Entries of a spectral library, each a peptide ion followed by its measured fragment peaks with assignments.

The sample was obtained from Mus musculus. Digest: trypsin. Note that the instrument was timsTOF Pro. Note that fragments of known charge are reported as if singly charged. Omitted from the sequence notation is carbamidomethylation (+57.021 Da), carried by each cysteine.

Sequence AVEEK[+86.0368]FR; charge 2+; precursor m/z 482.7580
270.125|11
300.155|14 [b3]
301.158|17
320.175|14
322.186|30 [y2]
380.195|11
397.210|39
398.702|15
415.717|12
420.219|282
429.231|11
438.235|11 [y6-H2O++]
447.243|21 [y6++]
465.237|20
498.267|10
526.266|135
536.321|74 [y3]
544.271|14
548.316|15
627.307|36
630.354|20
648.366|277
665.362|234 [y4]
696.333|12
719.411|11
766.405|17
776.397|155 [y5-H2O]
779.378|13
794.404|999 [y5]
794.418|56
816.417|11
834.447|28
845.436|15
893.495|20
894.480|41
945.479|119
964.510|107 [prec]
P(correct): 0.90

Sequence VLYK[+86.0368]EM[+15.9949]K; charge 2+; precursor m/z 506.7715
249.159|19
278.117|24
331.192|41
352.711|23
354.723|42
376.219|42 [b3]
405.177|21 [y3-H2O]
422.165|33
423.189|32 [y3]
424.196|52
457.238|34 [y6++]
457.739|66
475.277|38
476.286|49
476.355|39
477.283|93
498.765|30
535.251|22
562.350|22
575.286|24
589.364|44
601.351|27
637.320|34 [y4]
638.316|74
655.290|32
701.350|31
703.410|21
704.413|81
736.382|125 [y5-CH4SO]
738.388|24
743.417|21
776.418|30
800.382|999 [y5]
803.368|25
849.464|64 [y6-CH4SO]
866.534|21
867.469|73
913.462|253 [y6]
1012.537|620 [prec]
1012.599|54
P(correct): 0.90

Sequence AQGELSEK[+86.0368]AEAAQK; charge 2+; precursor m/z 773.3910
386.165|17 [b4]
417.243|16 [y4]
499.250|39 [b5]
586.282|11 [b6]
617.324|32 [y6]
715.320|12 [b7]
764.384|23 [prec-H2O++]
831.453|35 [y7]
929.452|17 [b8]
960.497|20 [y8]
1000.490|13 [b9]
1047.528|77 [y9]
1090.564|10
1129.531|12 [b10]
1160.610|43 [y10]
1328.666|12 [y12-H2O]
1346.677|70 [y12]
1474.735|11 [y13]
1510.737|23
1528.748|52
1545.773|999 [prec]
P(correct): 0.90